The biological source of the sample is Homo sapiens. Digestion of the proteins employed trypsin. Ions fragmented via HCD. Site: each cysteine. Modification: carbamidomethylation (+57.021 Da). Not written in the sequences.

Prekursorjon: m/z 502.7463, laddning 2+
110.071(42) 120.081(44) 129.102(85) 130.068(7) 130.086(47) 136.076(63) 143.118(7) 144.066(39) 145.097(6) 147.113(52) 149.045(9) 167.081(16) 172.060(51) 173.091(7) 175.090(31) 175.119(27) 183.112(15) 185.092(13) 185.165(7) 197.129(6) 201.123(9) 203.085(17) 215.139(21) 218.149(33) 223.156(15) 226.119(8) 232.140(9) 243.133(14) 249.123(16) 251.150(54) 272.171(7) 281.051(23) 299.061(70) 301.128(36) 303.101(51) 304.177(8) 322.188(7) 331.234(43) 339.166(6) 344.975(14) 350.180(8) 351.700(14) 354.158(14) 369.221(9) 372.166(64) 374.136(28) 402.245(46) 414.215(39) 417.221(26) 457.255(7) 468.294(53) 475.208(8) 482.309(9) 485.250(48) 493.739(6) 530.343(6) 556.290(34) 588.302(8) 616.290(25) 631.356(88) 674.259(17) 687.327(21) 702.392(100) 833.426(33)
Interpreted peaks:
m/z 147.113: y_1
m/z 218.149: y_2
m/z 331.234: y_3
m/z 468.294: y_4
m/z 631.356: y_5
m/z 702.392: y_6
m/z 351.700: y_6 2+
m/z 833.426: y_7
m/z 417.221: y_7 2+
m/z 172.060: b_1
m/z 303.101: b_2
m/z 374.136: b_3
m/z 674.259: b_5
m/z 129.102: y_1-H2O
m/z 130.086: y_1-NH3
m/z 201.123: y_2-NH3
m/z 144.066: a_1
m/z 493.739: prec-H2O 2+
m/z 175.090: internal MA-CO
m/z 203.085: internal MA
m/z 223.156: internal HL-CO
m/z 251.150: internal HL
m/z 301.128: internal YH
m/z 322.188: internal HLA
m/z 372.166: internal AYH
m/z 414.215: internal YHL
m/z 485.250: internal AYHL
m/z 110.071: immonium H
m/z 136.076: immonium Y
Hits:
1. (ac)-EMAYHLAK, probability 0.99
Modified residues: acetylation on the N-terminus
Chemical formula: C45H69N11O13S
Calculated mass: 1003.4797 Da
Precursor mass error: -1.6 ppm
From protein: 11-beta-hydroxysteroid dehydrogenase 1 (HSD11B1, P28845)
Location: 49-56
Taxon: Homo sapiens